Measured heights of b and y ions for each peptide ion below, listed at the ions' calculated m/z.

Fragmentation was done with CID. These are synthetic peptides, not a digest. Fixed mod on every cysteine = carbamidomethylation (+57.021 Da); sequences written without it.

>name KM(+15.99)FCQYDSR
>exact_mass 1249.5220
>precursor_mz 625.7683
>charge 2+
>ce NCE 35
Mass | RA | Annotation
262.151 | 100 | y2
276.138 | 3 | b2
540.241 | 6 | y4
561.721 | 16 | y8^2
668.300 | 6 | y5
828.331 | 12 | y6
975.399 | 34 | y7
989.386 | 100 | b7
1122.434 | 34 | y8

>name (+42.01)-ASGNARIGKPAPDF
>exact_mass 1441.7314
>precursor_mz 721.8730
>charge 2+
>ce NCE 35
Mass | RA | Annotation
281.113 | 4 | y2
378.166 | 57 | y3
443.188 | 3 | b5
449.203 | 4 | y4
497.775 | 5 | b10^2
500.782 | 1 | y9^2
533.294 | 3 | b11^2
536.301 | 1 | y10^2
546.256 | 25 | y5
581.820 | 2 | b12^2
593.322 | 2 | y11^2
599.290 | 12 | b6
621.833 | 5 | y12^2
639.333 | 63 | b13^2
665.349 | 13 | y13^2
674.351 | 4 | y6
712.374 | 12 | b7
731.372 | 3 | y7
769.395 | 9 | b8
844.456 | 4 | y8
897.490 | 100 | b9
994.543 | 2 | b10
1000.557 | 3 | y9
1065.580 | 61 | b11
1071.595 | 2 | y10

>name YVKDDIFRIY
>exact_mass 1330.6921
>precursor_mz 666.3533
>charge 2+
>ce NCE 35
Mass | RA | Annotation
263.139 | 3 | b2
295.165 | 2 | y2
391.234 | 2 | b3
451.266 | 8 | y3
506.261 | 8 | b4
519.274 | 19 | b8^2
535.287 | 100 | y8^2
575.816 | 18 | b9^2
584.822 | 12 | y9^2
598.335 | 19 | y4
621.288 | 9 | b5
711.419 | 18 | y5
734.372 | 5 | b6
826.446 | 21 | y6
881.440 | 3 | b7
941.473 | 44 | y7
1037.542 | 4 | b8
1069.568 | 21 | y8
1150.625 | 1 | b9

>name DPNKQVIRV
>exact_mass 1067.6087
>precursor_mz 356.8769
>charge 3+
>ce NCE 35
Mass | RA | Annotation
118.086 | 2 | y1
194.139 | 6 | y3^2
213.087 | 8 | b2
228.116 | 3 | b4^2
243.674 | 8 | y4^2
274.187 | 20 | y2
292.145 | 15 | b5^2
307.703 | 5 | y5^2
341.680 | 38 | b6^2
371.750 | 7 | y6^2
387.271 | 100 | y3
398.222 | 3 | b7^2
428.772 | 38 | y7^2
455.225 | 18 | b4
476.272 | 6 | b8^2
477.298 | 13 | y8^2
486.340 | 40 | y4
583.283 | 15 | b5
614.398 | 2 | y5
682.352 | 3 | b6

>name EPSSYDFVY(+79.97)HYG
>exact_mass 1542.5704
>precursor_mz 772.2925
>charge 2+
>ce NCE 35
Mass | RA | Annotation
227.103 | 1 | b2
239.103 | 4 | y2
314.135 | 1 | b3
376.162 | 32 | y3
401.167 | 2 | b4
564.230 | 6 | b5
572.213 | 8 | y8^2
615.729 | 19 | y9^2
619.191 | 100 | y4
653.245 | 11 | b10^2
659.245 | 73 | y10^2
679.257 | 7 | b6
707.771 | 23 | y11^2
718.260 | 63 | y5
734.776 | 23 | b11^2
826.325 | 1 | b7
865.328 | 36 | y6
925.394 | 2 | b8
980.355 | 67 | y7
1143.418 | 43 | y8
1168.423 | 4 | b9
1230.450 | 11 | y9
1305.482 | 3 | b10
1317.482 | 7 | y10

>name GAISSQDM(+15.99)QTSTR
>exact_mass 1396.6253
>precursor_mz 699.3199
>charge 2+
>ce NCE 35
Mass | RA | Annotation
242.150 | 7 | b3
276.167 | 12 | y2
329.182 | 15 | b4
363.199 | 34 | y3
370.174 | 1 | y6^2
416.214 | 5 | b5
464.246 | 35 | y4
491.717 | 7 | y8^2
535.233 | 17 | y9^2
544.273 | 11 | b6
578.749 | 100 | y10^2
592.305 | 19 | y5
635.291 | 41 | y11^2
659.299 | 15 | b7
670.809 | 2 | y12^2
739.340 | 22 | y6
806.335 | 7 | b8
854.367 | 57 | y7
934.393 | 15 | b9
982.426 | 33 | y8
1035.441 | 25 | b10
1069.458 | 56 | y9
1122.473 | 9 | b11
1156.490 | 42 | y10
1223.521 | 5 | b12

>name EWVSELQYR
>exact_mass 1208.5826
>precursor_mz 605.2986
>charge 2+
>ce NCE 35
Mass | RA | Annotation
175.119 | 2 | y1
316.129 | 12 | b2
338.182 | 55 | y2
398.203 | 5 | y6^2
415.198 | 8 | b3
447.738 | 21 | y7^2
466.241 | 52 | y3
502.230 | 2 | b4
540.777 | 3 | y8^2
579.325 | 60 | y4
631.272 | 4 | b5
708.367 | 20 | y5
744.356 | 4 | b6
795.400 | 100 | y6
872.415 | 9 | b7
894.468 | 27 | y7
1035.478 | 3 | b8